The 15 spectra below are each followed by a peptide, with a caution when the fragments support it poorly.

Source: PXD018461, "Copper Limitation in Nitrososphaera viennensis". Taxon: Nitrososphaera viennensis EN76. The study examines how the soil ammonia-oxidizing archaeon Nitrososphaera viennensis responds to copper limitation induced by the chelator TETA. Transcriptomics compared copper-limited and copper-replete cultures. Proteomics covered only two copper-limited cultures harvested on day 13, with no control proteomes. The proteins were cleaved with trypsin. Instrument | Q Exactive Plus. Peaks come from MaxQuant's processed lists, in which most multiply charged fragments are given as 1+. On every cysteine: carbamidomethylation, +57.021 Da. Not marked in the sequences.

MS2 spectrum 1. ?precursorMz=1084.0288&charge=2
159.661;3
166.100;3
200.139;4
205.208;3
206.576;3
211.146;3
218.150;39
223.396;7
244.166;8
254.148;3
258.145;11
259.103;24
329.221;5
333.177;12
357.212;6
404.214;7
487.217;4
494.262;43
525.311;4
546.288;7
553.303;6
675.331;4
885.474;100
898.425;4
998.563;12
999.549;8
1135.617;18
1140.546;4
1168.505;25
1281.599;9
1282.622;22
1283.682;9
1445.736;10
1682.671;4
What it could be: {"SGNLDAYYFHIPLEAAADAK selected as M+1": "99%"}
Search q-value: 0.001; Protein's organism: Nitrososphaera viennensis
Peak assignments: y2 218.150 | y3 333.177 | y4 404.214 | y6 546.288 | y7 675.331 | y9 885.474 | y11 1135.617 | y13 1445.736 | b3 259.103 | b5 487.217 | b10 1168.505 | b11 1281.599 | y2-H2O 200.139 | internal IP 211.146

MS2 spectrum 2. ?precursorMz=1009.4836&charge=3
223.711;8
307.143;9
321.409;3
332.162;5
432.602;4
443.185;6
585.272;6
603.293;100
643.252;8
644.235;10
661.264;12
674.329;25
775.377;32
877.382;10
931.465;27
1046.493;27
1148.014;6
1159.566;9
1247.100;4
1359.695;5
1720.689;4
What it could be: {"NVNDSM[+15.9949]PAYCVSQALSLLDGVTAPAQCK selected as M+1": "65%", "NVNDSMP[+15.9949]AYCVSQALSLLDGVTAPAQCK selected as M+1": "25%"}
Protein's organism: Nitrososphaera viennensis
Peak assignments for the leading candidate: y2 307.143 | y5 603.293 | y6 674.329 | y7 775.377 | y9 931.465 | y10 1046.493 | y13 1359.695 | b4 443.185 | internal PAY 332.162

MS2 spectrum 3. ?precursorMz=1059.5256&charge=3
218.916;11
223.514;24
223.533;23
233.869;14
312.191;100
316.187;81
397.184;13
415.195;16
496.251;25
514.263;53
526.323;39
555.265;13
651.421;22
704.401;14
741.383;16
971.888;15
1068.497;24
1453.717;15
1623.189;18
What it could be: {"GAAGSAVQVMNVM[+15.9949]FGYEETEGLKYTPLTPV selected as M+1": "35%", "GAAGSAVQVM[+15.9949]NVMFGYEETEGLKYTPLTPV selected as M+1": "20%"}
Peak assignments for the leading candidate: y3 316.187 | y5 526.323 | b6 415.195 | b7 514.263 | b9 741.383 | b6-H2O 397.184 | b7-H2O 496.251 | internal TPL 312.191

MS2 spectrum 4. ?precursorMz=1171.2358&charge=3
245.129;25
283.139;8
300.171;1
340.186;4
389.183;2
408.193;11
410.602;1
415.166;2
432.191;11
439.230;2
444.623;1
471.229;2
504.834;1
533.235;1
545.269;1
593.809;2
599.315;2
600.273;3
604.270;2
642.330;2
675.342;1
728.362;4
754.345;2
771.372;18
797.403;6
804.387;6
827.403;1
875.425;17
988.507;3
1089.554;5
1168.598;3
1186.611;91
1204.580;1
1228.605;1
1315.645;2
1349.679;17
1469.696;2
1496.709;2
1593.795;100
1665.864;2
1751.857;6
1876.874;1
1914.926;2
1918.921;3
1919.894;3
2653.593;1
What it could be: {"[+43.0058]-KEMPLEPVFNSPGQYSAPFYPTIATTYTYR": "90%"}
Precursor error: +1.4 ppm; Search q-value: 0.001; Protein's organism: Nitrososphaera viennensis
Peak assignments: y3 439.230 | y6 804.387 | y7 875.425 | y8 988.507 | y9 1089.554 | y10 1186.611 | y10(2+) 593.809 | y11 1349.679 | y11(2+) 675.342 | y13 1593.795 | y13(2+) 797.403 | y15 1751.857 | y16 1914.926 | b3 432.191 | b5 642.330 | b6 771.372 | b10 1228.605 | b11 1315.645 | b13 1469.696 | b17 1918.921 | y10-H2O 1168.598 | b2-H2O 283.139 | b3-NH3 415.166 | b6-NH3 754.345 | internal PF 245.129 | internal PLE 340.186 | internal PFY 408.193 | internal EMPL 471.229 | internal PGQYS 533.235 | internal PVFNS 545.269 | internal PGQYSA 604.270

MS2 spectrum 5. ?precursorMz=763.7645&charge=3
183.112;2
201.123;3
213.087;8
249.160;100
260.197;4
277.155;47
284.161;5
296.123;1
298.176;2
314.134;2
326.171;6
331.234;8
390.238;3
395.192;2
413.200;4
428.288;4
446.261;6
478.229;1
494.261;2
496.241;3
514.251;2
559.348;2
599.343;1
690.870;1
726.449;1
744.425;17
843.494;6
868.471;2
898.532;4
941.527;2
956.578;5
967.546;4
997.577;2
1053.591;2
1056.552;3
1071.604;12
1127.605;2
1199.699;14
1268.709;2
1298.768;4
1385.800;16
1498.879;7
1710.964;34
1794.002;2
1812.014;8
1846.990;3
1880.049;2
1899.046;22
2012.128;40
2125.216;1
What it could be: {"YILSTPDISVKDLVGQIDAIK selected as M+1": "99%"}
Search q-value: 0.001; Protein's organism: Nitrososphaera viennensis
Peak assignments: y2 260.197 | y3 331.234 | y4 446.261 | y5 559.348 | y7 744.425 | y8 843.494 | y9 956.578 | y10 1071.604 | y11 1199.699 | y12 1298.768 | y13 1385.800 | y14 1498.879 | y16 1710.964 | y17 1812.014 | y18 1899.046 | y19 2012.128 | y20 2125.216 | b2 277.155 | b3 390.238 | y10-H2O 1053.591 | y17-H2O 1794.002 | a2 249.160 | internal LS-H2O 183.112 | internal LS 201.123 | internal PD 213.087 | internal TPD-H2O 296.123 | internal TPD 314.134 | internal PDI 326.171 | internal PDIS 413.200 | internal ISVK 428.288

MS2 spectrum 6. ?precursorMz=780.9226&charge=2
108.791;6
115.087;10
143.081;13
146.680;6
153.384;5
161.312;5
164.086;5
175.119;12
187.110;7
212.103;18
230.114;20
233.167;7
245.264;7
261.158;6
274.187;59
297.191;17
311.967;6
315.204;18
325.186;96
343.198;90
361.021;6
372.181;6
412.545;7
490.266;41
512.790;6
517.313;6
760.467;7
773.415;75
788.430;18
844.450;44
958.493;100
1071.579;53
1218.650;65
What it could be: {"[+43.0058]-VSIFINAPLSSDVR": "85%"}
Precursor error: -0.1 ppm; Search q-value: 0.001; Protein's organism: Nitrososphaera viennensis
Peak assignments: y1 175.119 | y2 274.187 | y7 773.415 | y8 844.450 | y9 958.493 | y10 1071.579 | y11 1218.650 | b1 143.081 | b2 230.114 | b3 343.198 | b4 490.266 | b7 788.430 | b2-H2O 212.103 | b3-H2O 325.186 | a1 115.087 | a3 315.204 | internal IF 261.158

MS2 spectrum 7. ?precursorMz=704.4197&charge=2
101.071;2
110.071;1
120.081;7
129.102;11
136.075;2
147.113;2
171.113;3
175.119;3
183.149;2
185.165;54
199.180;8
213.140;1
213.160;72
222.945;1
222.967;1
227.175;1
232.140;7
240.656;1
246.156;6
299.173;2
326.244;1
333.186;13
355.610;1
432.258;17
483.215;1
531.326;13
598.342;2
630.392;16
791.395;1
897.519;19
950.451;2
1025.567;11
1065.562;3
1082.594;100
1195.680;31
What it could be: {"VLIGQN[-17.0265]GIVVVTGR": "70%"}
Peak assignments: y1 175.119 | y2 232.140 | y3 333.186 | y4 432.258 | y5 531.326 | y6 630.392 | y9 897.519 | y10 1025.567 | y11 1082.594 | y12 1195.680 | y12(2+) 598.342 | b2 213.160 | b3 326.244 | y11-NH3 1065.562 | a2 185.165 | internal IG 171.113 | internal LI-CO 199.180 | internal LI 227.175 | internal IGQ 299.173 | imm(Q) 101.071

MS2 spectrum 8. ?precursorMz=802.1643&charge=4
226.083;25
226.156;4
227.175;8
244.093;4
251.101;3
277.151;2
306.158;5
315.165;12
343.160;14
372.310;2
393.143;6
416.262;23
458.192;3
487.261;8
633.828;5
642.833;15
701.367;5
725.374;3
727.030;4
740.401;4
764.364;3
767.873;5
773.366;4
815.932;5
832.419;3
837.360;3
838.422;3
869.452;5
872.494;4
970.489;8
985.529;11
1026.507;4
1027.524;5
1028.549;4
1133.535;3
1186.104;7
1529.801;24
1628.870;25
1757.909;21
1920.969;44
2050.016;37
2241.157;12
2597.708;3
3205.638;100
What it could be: {"GFGGPKPVETGKEYEVQISEISRQGDGIAR selected as M+1": "90%"}
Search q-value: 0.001; Protein's organism: Nitrososphaera viennensis
Peak assignments: y4 416.262 | y13(2+) 701.367 | y14 1529.801 | y15 1628.870 | y16 1757.909 | y17 1920.969 | y18 2050.016 | b8 740.401 | b9 869.452 | b10 970.489 | b11 1027.524 | b13(2+) 642.833 | b16(2+) 838.422 | b13-H2O(2+) 633.828 | internal PK 226.156 | internal GKE 315.165 | internal GDGI 343.160

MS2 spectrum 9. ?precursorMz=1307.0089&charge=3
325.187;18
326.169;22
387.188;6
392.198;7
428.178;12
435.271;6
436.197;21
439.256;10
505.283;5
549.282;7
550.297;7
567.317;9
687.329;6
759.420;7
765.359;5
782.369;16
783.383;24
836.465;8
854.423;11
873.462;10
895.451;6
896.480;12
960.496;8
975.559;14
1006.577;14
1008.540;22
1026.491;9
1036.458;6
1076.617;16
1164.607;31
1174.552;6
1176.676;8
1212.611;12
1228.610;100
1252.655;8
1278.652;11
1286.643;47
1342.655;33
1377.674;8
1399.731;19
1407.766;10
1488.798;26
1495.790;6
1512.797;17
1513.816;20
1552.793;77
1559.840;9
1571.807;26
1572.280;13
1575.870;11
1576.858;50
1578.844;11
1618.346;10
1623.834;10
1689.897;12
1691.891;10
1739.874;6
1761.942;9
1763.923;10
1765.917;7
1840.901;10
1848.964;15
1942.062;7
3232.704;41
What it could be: {"LIPSQDSGPLPFFIPDIIQTDAPINPGNSGGPLLNM[+15.9949]R selected as M+1": "90%"}
Protein's organism: Nitrososphaera viennensis
Peak assignments: y3 436.197 | y4 549.282 | y6 759.420 | y8 873.462 | y9 960.496 | y12 1228.610 | y13 1342.655 | y15 1552.793 | y16 1623.834 | b9 895.451 | b10 1008.540 | b12 1252.655 | b13 1399.731 | b14 1512.797 | y12-CH4SO 1164.607 | y13-CH4SO 1278.652 | y15-CH4SO 1488.798 | y16-CH4SO 1559.840 | b14-NH3 1495.790 | internal PIN 325.187 | internal IPD 326.169 | internal PFF 392.198 | internal PSQD 428.178 | internal IPDI 439.256 | internal LPFF 505.283 | internal PDIIQ 567.317

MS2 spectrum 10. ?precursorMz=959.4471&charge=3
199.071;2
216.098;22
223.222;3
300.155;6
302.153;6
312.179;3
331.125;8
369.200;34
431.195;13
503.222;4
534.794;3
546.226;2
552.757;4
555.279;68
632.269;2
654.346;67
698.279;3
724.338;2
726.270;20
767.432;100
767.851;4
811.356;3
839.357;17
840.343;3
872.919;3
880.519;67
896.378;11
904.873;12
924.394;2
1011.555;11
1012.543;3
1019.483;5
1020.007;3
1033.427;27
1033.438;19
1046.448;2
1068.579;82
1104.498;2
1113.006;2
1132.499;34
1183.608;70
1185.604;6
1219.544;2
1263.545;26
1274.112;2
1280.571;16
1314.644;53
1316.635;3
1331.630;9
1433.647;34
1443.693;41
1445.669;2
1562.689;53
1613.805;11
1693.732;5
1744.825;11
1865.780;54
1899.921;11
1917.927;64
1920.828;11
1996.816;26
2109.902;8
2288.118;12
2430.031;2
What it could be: {"SQDEEHIGHVMK[+42.0106]EMDGMIIVWGHR": "90%"}
Precursor error: -0.3 ppm; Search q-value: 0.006; Protein's organism: Nitrososphaera viennensis
Peak assignments: y2 312.179 | y3 369.200 | y4 555.279 | y5 654.346 | y6 767.432 | y7 880.519 | y8 1011.555 | y9 1068.579 | y9(2+) 534.794 | y10 1183.608 | y11 1314.644 | y12 1443.693 | y13 1613.805 | y14 1744.825 | y14(2+) 872.919 | y17(2+) 1019.483 | y19 2288.118 | b2 216.098 | b3 331.125 | b6 726.270 | b7 839.357 | b8 896.378 | b9 1033.438 | b10 1132.499 | b11 1263.545 | b11(2+) 632.269 | b12 1433.647 | b13 1562.689 | b14 1693.732 | b15(2+) 904.873 | b16 1865.780 | b17 1996.816 | b18 2109.902 | b2-NH3 199.071 | b16-H2O(2+) 924.394 | b18-H2O(2+) 1046.448 | a6 698.279 | a7 811.356 | internal K[+42.0106]E 300.155 | internal MK[+42.0106] 302.153 | internal MK[+42.0106]E 431.195 | internal K[+42.0106]EMD 546.226

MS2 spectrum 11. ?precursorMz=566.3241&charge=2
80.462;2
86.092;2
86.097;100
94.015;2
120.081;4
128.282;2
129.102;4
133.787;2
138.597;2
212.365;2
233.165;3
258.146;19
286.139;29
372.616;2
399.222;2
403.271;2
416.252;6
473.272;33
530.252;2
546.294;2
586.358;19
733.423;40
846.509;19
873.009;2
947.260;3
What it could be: {"N[+0.9840]GIIFIGPTAK": "95%"}
Precursor error: +0.1 ppm; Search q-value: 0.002; Protein's organism: Nitrososphaera viennensis
Peak assignments: y4 416.252 | y5 473.272 | y6 586.358 | y7 733.423 | y8 846.509 | b3 286.139 | b4 399.222 | b5 546.294 | y1-H2O 129.102 | a3 258.146 | imm(L/I) 86.097 | imm(F) 120.081

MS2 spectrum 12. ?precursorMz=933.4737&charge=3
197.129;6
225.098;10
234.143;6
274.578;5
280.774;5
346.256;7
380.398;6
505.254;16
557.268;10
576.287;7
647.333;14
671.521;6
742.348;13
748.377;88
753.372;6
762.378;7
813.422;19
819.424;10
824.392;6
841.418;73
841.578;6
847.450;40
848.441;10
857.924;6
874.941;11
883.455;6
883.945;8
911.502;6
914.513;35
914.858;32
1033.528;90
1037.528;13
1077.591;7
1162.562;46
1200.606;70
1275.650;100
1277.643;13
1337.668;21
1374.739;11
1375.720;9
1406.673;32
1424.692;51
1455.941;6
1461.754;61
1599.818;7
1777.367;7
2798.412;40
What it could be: {"[+43.0058]-RIEDANVPVYHSVIEWVTAAGAMAR": "60%"}
Peak assignments: y5 505.254 | y6 576.287 | y7 647.333 | y8 748.377 | y9 847.450 | y10 1033.528 | y11 1162.562 | y12 1275.650 | y13 1374.739 | y14 1461.754 | b4 557.268 | b6 742.348 | b7 841.418 | b9 1037.528 | b10 1200.606 | b11 1337.668 | b12 1424.692 | b13(2+) 762.378 | b15(2+) 883.455 | b7-NH3 824.392 | b12-H2O 1406.673 | b13-H2O(2+) 753.372 | b15-NH3(2+) 874.941 | a7 813.422 | precursor 2798.412 | internal VP 197.129 | internal HS 225.098

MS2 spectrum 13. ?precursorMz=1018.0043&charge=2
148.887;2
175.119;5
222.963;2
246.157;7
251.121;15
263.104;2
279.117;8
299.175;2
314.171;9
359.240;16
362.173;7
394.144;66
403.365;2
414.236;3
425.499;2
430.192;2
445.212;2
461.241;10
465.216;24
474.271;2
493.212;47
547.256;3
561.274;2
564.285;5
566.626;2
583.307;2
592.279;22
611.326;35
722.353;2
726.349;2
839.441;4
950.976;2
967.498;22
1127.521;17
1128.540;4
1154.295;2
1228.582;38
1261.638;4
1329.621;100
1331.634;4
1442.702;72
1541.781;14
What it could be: {"MFDVVITTCGALDHDIAR selected as M+1": "90%"}
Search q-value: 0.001; Protein's organism: Nitrososphaera viennensis
Peak assignments: y1 175.119 | y2 246.157 | y3 359.240 | y4 474.271 | y5 611.326 | y6 726.349 | y7 839.441 | y9 967.498 | y10 1127.521 | y11 1228.582 | y12 1329.621 | y13 1442.702 | y14 1541.781 | b2 279.117 | b3 394.144 | b4 493.212 | b5 592.279 | a2 251.121 | a4 465.216 | a5 564.285 | internal FD 263.104 | internal DVV 314.171 | internal FDV 362.173 | internal FDVV 461.241

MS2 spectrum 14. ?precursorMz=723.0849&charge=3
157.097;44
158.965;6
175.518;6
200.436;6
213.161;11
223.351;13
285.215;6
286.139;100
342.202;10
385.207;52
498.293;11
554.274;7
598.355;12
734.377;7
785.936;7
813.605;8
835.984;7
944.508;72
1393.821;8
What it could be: {"[+43.0058]-IEVLVADKLAKPIIDDIMK": "40%"}
Peak assignments: y6 734.377 | y8 944.508 | y14(2+) 785.936 | b1 157.097 | b2 286.139 | b3 385.207 | b4 498.293 | internal VL 213.161 | internal EVL 342.202

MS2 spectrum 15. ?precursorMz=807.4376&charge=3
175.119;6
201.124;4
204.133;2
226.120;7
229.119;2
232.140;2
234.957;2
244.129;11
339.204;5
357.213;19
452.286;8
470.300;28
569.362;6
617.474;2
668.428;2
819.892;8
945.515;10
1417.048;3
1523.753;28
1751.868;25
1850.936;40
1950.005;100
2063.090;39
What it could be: {"IDKIVVLDFGSQYSHLICRR selected as M+1": "90%"}
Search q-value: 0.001; Protein's organism: Nitrososphaera viennensis
Peak assignments: y1 175.119 | y12 1523.753 | y13(2+) 819.892 | y14 1751.868 | y15 1850.936 | y16 1950.005 | y17 2063.090 | b2 229.119 | b3 357.213 | b4 470.300 | b5 569.362 | b6 668.428 | b3-H2O 339.204 | b4-H2O 452.286 | a2 201.124 | internal DK 244.129